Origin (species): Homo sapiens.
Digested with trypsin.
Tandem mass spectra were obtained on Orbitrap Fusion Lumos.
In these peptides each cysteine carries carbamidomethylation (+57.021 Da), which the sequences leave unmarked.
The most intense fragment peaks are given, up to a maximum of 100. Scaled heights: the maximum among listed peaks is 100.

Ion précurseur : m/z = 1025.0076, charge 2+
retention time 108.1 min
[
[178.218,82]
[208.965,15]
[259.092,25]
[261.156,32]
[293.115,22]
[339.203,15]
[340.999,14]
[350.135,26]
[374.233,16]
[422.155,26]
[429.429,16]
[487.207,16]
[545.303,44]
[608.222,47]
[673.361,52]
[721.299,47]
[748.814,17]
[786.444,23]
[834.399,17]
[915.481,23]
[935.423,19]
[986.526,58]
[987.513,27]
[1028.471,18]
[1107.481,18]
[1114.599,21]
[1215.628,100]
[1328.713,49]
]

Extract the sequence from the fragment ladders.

The precursor sits at m/z 1025.0076 with charge 2+, so the neutral mass is 2048.001 Da.

y ladder (C-terminus first), start = water + proton (19.018):
y2 261.156: +242.138 = possibly E + L/I, or K + N
y3 374.233: +113.077 = L/I
y5 545.303: +171.070 = possibly G + N
y6 673.361: +128.058 = Q
y7 786.444: +113.083 = L/I
y8 915.481: +129.037 = E
y9 986.526: +71.045 = A
y10 1114.599: +128.073 = Q
y11 1215.628: +101.029 = T
y12 1328.713: +113.085 = L/I
MH+ exceeds the last y ion by 720.29, corresponding to residues left unassigned

b ions read from the N-terminal end; the starting point is a proton (1.007):
b(n) 350.135: +349.128 = possibly W + Y
b(n) 608.222: +258.087 = maybe E + E
b(n) 721.299: +113.077 = L/I
b(n) 834.399: +113.100 = L/I

From these steps alone: <gap 349.128><gap 258.087>LLTQAELQ<gap 171.070>L<gap 242.138>. Leu and Ile weigh the same, so both are written L.

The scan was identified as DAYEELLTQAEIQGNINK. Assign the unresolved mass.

349.128 = DAY (calculated 349.127)
258.087 = EE (calculated 258.085)
171.070 = GN (calculated 171.064)
242.138 = NK (calculated 242.138)
Calculated mass 2048.006 Da; observed 2048.001 Da.

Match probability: 99%
Ions assigned: 259.092 (int EE); 261.156 (y2); 293.115 (int YE); 350.135 (b3); 374.233 (y3); 422.155 (int YEE); 545.303 (y5); 608.222 (b5); 673.361 (y6); 721.299 (b6); 786.444 (y7); 834.399 (b7); 915.481 (y8); 935.423 (b8); 986.526 (y9); 1114.599 (y10); 1215.628 (y11); 1328.713 (y12)